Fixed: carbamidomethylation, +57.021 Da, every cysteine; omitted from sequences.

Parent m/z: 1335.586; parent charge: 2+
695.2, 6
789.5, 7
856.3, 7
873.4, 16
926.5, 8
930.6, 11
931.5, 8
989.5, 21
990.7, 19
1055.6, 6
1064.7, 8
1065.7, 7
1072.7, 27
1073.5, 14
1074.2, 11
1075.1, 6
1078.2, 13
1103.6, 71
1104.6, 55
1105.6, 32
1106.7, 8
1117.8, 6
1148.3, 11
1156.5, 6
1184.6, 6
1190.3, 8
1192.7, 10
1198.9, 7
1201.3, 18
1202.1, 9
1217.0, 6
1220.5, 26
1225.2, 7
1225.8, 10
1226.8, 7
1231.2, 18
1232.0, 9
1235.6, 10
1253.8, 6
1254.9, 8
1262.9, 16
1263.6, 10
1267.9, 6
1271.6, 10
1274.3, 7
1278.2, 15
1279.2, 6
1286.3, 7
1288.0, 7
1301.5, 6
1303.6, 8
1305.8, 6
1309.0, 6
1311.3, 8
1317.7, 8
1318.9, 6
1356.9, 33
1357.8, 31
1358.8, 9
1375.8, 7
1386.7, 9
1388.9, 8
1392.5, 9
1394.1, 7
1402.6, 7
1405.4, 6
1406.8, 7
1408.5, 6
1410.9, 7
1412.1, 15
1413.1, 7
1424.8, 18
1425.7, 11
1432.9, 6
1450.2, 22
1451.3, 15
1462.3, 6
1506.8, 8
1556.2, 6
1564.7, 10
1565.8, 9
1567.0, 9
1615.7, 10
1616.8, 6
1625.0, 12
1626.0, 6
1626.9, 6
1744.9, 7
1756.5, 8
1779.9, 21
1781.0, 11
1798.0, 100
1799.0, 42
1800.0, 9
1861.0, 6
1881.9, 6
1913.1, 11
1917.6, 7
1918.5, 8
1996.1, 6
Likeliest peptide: SGGGQENQDPFETMHEHLTAQTQK
Estimated confidence: 99%
Modified residues: none; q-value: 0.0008; Protein match: Uncharacterized protein (CHLRE_07g350950v5, A0A2K3DLC4); Residues: 97-120; Organism: Chlamydomonas reinhardtii; Neutral mass: 2669.157 Da; Order taken from the database: S1-G2, G3-E6, N7-Q8, P10-E12, T13-M14, L18-Q21, T22-K24
Assignments: 789.5 = y7, 926.5 = y8, 1055.6 = y9, 1192.7 = y10, 1424.8 = y12, 1798.0 = y15, 1913.1 = y16, 1078.2 = y18²⁺, 1263.6 = y22²⁺, 873.4 = b9, 1615.7 = b15, 1744.9 = b16, 1881.9 = b17, 1148.3 = b21²⁺, 1305.8 = y11-H2O, 1406.8 = y12-H2O, 1779.9 = y15-H2O, 856.3 = b9-NH3, 1425.7 = y12 iso1, 1616.8 = b15 iso1, 1781.0 = y15-H2O iso1, 1799.0 = y15 iso1

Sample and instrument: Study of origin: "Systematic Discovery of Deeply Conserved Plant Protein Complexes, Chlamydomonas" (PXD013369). Origin (species): Chlamydomonas reinhardtii. Sample details: run type: fraction series; strain: UTEX 2337 (cell wall-less); material: whole cells; extract: nuclear extract (CelLytic PN kit); method: size exclusion fractionation (BioSep-SEC-s4000), Orbitrap Fusion; fraction: 34. Digestion enzyme: trypsin. Fragment tolerance: 0.5 m/z.